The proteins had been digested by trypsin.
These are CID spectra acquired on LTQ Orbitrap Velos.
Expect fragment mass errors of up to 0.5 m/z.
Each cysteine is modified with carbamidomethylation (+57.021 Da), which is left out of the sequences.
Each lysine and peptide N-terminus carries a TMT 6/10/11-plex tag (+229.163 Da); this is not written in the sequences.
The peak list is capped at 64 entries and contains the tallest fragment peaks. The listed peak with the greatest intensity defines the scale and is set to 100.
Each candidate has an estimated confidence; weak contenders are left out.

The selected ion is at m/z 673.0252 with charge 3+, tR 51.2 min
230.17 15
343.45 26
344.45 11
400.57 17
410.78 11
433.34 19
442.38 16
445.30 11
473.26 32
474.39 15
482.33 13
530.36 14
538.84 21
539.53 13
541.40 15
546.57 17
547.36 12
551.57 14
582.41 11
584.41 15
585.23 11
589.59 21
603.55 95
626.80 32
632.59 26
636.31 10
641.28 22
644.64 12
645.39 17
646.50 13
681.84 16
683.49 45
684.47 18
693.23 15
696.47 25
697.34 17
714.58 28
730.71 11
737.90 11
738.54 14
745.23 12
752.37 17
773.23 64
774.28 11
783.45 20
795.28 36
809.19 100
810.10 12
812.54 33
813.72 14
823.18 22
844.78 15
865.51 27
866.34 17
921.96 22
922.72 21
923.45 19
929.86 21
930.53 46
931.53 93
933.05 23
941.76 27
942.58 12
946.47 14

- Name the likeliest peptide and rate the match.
  NEGRNYIEEGPQILR - confident

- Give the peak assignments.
  445.30 [a2], 473.26 [b2], 482.33 [b6^2], 530.36 [b3], 538.84 [b7^2], 603.55 [b8^2], 683.49 [y6], 684.47 [y6 M+1], 696.47 [b10^2], 745.23 [b11^2], 773.23 [y13^2], 783.45 [b5-NH3], 809.19 [b12^2], 812.54 [y7], 813.72 [y7 M+1], 865.51 [b13^2], 921.96 [b14^2], 941.76 [y8], 942.58 [y8 M+1], 946.47 [b6-NH3]